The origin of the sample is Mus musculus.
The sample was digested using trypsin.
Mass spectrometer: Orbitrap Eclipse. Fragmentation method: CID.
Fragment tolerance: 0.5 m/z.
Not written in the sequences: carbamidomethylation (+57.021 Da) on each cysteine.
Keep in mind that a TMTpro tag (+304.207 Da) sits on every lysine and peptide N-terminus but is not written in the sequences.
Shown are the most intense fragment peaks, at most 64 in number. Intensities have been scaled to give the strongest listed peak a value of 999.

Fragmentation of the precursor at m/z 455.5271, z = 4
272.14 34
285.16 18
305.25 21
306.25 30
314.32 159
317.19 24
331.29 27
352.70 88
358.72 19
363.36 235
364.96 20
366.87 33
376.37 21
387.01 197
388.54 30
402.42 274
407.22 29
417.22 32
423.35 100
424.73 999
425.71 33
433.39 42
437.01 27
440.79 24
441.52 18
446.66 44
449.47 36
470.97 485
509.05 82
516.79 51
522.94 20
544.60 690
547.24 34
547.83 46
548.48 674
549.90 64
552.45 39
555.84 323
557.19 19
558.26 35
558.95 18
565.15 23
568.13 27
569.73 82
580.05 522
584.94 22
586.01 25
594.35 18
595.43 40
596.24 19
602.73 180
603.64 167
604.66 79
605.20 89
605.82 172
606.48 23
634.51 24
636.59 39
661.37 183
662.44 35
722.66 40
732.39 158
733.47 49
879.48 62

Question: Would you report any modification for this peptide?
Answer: Modifications to report: none.

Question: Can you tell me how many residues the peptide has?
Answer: Length: 11 residues.

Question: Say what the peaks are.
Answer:
272.14	y2
314.32	y5 3+
352.70	y3 2+
363.36	y6 3+
376.37	b1
387.01	y7 3+
402.42	y4 2+
424.73	y8 3+
433.39	b2
470.97	y5 2+
509.05	b7 2+
544.60	y6 2+
548.48	b3
558.26	b8 2+
580.05	y7 2+
636.59	y8 2+
661.37	b4
662.44	b4 isotope
722.66	y10 2+
732.39	b5
733.47	b5 isotope
879.48	b6

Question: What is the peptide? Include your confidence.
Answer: AGDIAFHVKPR, probability 0.99

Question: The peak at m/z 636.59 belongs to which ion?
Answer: Peak m/z 636.59 -> y8 2+: the last 8 residues (IAFHVKPR), charge 2+.